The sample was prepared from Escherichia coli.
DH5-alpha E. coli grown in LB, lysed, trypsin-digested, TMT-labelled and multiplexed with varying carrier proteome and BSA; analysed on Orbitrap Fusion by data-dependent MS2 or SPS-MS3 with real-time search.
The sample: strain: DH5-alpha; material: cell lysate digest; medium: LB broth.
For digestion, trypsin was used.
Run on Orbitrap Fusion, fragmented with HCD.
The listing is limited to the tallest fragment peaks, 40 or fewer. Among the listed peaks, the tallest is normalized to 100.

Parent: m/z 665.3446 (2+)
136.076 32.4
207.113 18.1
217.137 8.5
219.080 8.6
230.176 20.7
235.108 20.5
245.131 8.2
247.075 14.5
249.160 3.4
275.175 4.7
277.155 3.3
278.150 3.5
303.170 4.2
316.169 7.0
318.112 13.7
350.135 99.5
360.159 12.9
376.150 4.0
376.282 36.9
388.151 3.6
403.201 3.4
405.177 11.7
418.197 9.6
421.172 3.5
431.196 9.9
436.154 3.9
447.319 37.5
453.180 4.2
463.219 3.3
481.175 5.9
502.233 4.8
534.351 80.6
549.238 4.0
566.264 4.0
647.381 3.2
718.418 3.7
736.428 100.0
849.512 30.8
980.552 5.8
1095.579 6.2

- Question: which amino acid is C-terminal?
  Lysine, i.e. K.

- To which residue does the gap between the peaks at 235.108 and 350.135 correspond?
  The observed gap, 115.027, agrees with the residue mass of aspartate (D), 115.027.

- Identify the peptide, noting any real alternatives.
  YADMLAMSAK(tmt)
ID confidence: confident

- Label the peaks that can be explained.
  m/z 136.076: immonium Y
m/z 207.113: a2
m/z 217.137: ML-28 internal
m/z 219.080: MS internal
m/z 235.108: b2
m/z 245.131: ML internal
m/z 247.075: DM internal
m/z 316.169: MLA internal
m/z 318.112: ADM internal
m/z 350.135: b3
m/z 360.159: DML internal
m/z 376.282: y1
m/z 403.201: LAMS internal
m/z 431.196: ADML internal
m/z 447.319: y2
m/z 453.180: a4
m/z 481.175: b4
m/z 534.351: y3
m/z 647.381: y4-18
m/z 718.418: y5-18
m/z 736.428: y5
m/z 849.512: y6
m/z 980.552: y7
m/z 1095.579: y8

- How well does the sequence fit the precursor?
  Computed m/z 665.3408, giving +5.6 ppm error.

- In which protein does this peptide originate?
  Tryptophanase (tnaA, Q8XB34), residues 260 to 269.

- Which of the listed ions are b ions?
  b2, b3 and b4.